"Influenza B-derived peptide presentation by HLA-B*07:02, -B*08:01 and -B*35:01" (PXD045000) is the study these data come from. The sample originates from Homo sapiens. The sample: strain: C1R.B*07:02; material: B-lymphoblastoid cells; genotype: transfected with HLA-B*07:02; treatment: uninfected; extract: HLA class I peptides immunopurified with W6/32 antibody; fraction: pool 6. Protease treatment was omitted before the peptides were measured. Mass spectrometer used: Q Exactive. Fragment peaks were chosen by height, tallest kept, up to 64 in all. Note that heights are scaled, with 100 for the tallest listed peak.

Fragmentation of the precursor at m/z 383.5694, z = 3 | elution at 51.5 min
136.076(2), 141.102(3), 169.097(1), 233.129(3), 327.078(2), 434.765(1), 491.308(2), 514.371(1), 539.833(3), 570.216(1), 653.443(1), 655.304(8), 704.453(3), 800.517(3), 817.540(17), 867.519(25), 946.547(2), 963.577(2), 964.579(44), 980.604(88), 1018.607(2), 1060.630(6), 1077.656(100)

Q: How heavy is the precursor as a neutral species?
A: 1147.686 Da = 3 × (m/z − 1.00728).

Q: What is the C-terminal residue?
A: L/I (leucine or isoleucine).

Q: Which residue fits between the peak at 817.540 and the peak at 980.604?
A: The gap is 163.064, which matches tyrosine (Y), residue mass 163.063.

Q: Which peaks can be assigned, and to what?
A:
514.371 y4
817.540 y6 +FR
980.604 y7 +Y
1077.656 y8 +P
169.097 b2 +AP
653.443 y5-NH3
800.517 y6-NH3
963.577 y7-NH3
1060.630 y8-NH3
141.102 a2
136.076 immonium Y

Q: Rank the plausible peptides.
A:
  APYFRLLRL: 99%

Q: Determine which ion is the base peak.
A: The ion observed at m/z 1077.656 is y8. It represents the last 8 residues (PYFRLLRL), charge 1+.

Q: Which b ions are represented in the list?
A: b2.